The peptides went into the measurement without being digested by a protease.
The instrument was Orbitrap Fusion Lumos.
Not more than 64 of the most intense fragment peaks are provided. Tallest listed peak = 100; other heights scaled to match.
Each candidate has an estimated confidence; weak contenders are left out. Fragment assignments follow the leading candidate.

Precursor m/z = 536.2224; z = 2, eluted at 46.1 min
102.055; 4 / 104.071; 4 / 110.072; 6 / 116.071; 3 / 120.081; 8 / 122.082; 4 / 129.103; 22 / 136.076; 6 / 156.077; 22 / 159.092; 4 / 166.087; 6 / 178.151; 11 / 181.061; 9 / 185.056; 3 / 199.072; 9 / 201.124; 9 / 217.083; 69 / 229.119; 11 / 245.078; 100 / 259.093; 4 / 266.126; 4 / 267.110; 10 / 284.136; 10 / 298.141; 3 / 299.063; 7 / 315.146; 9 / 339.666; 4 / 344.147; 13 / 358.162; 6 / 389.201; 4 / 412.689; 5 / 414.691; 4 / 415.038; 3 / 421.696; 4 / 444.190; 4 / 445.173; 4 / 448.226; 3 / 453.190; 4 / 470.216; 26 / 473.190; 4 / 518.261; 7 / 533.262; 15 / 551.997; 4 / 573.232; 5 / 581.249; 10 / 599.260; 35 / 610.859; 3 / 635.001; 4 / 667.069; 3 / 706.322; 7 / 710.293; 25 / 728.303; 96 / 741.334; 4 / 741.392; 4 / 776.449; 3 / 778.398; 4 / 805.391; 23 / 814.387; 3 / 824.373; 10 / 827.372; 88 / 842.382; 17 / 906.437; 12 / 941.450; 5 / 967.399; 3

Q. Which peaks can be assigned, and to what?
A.
  102.055 immonium E
  110.072 immonium H
  156.077 y1
  159.092 immonium W
  201.124 internal EV-CO
  217.083 a2
  229.119 internal EV
  245.078 b2
  259.093 internal EE
  266.126 y2-H2O
  267.110 y2-NH3
  284.136 y2
  315.146 internal WQ
  344.147 b3
  358.162 internal EVE
  444.190 internal EWQ
  445.173 internal EEW
  453.190 y3-NH3
  470.216 y3
  473.190 b4
  573.232 internal EEWQ
  581.249 y4-H2O
  599.260 y4
  710.293 y5-H2O
  728.303 y5
  827.372 y6

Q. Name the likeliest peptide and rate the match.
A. DEVEEWQH [firm]